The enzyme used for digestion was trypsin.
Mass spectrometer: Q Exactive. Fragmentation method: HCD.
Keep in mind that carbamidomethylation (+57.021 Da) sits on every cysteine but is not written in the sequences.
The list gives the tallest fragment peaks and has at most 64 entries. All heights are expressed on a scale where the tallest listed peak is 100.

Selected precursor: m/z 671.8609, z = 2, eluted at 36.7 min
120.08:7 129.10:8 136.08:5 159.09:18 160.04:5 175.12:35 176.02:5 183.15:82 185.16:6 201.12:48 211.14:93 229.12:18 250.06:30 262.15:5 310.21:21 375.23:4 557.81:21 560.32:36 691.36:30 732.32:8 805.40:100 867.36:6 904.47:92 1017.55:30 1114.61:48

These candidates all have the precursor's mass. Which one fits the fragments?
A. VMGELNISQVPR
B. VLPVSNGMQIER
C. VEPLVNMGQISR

Option C, VEPLVNMGQISR. b and y ions with a match: 1 for A, 2 for B and 11 for C.

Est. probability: 99%
What each peak is: 175.12 (y1), 183.15 (internal PL-28), 201.12 (a2), 211.14 (internal PL), 229.12 (b2), 262.15 (y2), 310.21 (internal PLV), 375.23 (y3), 557.81 (y10^2), 560.32 (y5), 691.36 (y6), 805.40 (y7), 904.47 (y8), 1017.55 (y9), 1114.61 (y10)